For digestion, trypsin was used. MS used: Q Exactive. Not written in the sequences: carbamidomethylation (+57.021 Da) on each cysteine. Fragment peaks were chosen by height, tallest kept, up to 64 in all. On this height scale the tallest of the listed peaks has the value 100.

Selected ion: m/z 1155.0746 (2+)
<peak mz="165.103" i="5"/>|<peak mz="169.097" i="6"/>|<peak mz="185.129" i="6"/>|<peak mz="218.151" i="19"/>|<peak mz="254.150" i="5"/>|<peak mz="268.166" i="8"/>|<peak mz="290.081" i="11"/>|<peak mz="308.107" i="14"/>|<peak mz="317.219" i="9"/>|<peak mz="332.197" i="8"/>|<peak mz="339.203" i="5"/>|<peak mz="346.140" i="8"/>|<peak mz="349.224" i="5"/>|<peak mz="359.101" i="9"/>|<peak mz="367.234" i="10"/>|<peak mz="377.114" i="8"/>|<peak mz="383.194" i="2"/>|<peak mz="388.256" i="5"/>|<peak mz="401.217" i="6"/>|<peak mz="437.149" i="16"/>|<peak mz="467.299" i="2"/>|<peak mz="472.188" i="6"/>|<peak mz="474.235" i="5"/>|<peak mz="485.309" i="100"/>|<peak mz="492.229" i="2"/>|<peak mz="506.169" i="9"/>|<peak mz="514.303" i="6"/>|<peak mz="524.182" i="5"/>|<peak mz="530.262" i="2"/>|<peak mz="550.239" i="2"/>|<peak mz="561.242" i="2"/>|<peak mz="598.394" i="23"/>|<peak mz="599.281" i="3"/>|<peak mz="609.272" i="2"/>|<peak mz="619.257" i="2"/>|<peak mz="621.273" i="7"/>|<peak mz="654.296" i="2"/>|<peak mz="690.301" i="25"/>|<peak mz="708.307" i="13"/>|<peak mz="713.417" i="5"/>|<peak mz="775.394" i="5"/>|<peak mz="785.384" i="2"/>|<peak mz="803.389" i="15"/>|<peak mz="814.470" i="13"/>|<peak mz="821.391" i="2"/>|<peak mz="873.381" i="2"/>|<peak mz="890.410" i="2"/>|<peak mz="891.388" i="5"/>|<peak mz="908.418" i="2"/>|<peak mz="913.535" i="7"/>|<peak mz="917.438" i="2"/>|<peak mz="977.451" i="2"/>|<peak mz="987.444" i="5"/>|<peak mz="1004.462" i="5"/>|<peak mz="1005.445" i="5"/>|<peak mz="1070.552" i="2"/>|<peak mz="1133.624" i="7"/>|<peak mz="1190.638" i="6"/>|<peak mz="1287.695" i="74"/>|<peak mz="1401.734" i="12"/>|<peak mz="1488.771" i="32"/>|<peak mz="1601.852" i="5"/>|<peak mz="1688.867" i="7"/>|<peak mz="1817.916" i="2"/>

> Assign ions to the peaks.
y2 +AK (218.151) | y3 +V (317.219) | y4 +A (388.256) | y5 +P (485.309) | y6 +I (598.394) | y7 +D (713.417) | y8 +T (814.470) | y9 +V (913.535) | y11 +GY (1133.624) | y12 +G (1190.638) | y13 +P (1287.695) | y14 +N (1401.734) | y15 +S (1488.771) | y16 +I (1601.852) | y17 +S (1688.867) | y18 +E (1817.916) | b2 +AI (185.129) | b3 +F (332.197) | b4 +C (492.229) | b5 +E (621.273) | b6 +S (708.307) | b7 +I (821.391) | b8 +S (908.418) | b6-H2O (690.301) | b8-H2O (890.410) | b9-H2O (1004.462) | b9-NH3 (1005.445) | int. PA (169.097) | int. PAV (268.166) | int. CE (290.081) | int. FC (308.107) | int. PAVA (339.203) | int. CES-H2O (359.101) | int. CES (377.114) | int. FCE (437.149) | int. PGGYV (474.235) | int. FCES (524.182)

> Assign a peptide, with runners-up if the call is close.
AIFCESISNPGGYVTDIPAVAK (almost certain)

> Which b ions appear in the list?
b2, b3, b4, b5, b6, b7 and b8.

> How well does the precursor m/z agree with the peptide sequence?
Error in ppm: -2.7 (calculated m/z 1155.0777).